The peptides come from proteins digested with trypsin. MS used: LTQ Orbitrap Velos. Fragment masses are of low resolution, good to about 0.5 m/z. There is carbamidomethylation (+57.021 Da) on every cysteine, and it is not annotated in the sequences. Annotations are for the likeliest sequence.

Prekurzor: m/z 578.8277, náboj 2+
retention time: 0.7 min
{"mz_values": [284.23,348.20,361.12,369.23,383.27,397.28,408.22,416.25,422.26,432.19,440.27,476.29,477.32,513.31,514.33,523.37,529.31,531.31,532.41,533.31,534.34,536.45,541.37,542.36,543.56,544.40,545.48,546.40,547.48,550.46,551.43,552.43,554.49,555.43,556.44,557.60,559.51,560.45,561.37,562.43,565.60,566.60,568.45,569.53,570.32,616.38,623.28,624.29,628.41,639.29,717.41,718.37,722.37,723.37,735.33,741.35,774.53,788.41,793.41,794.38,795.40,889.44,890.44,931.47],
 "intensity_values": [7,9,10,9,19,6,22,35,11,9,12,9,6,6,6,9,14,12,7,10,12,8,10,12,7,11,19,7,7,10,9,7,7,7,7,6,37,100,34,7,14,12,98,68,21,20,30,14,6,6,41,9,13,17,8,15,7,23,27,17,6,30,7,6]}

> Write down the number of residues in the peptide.
Its length is 12 residues.

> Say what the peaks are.
y4 416.25; y5 +L 529.31; y6 +S 616.38; y7 +T 717.41; y8 +A 788.41; y9 +T 889.44; y11^2+ +PI 550.46; b4 369.23; b5 +A 440.27; b6 +T 541.37; b7 +S 628.41; b8 +L 741.35; b5-18 422.26; b6-18 523.37; b8-18 723.37; a6 513.31; y7 M+1 718.37; y9 M+1 890.44

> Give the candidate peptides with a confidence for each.
GPITATSLPATK
Confidence: 99%

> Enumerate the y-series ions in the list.
y4, y5, y6, y7, y8, y9 and y11.

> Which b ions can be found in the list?
b4, b5, b6, b7 and b8.

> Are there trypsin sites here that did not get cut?
No missed cleavages.

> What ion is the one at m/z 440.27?
At m/z 440.27 the ion is b5, which denotes the first 5 residues (GPITA), charge 1+.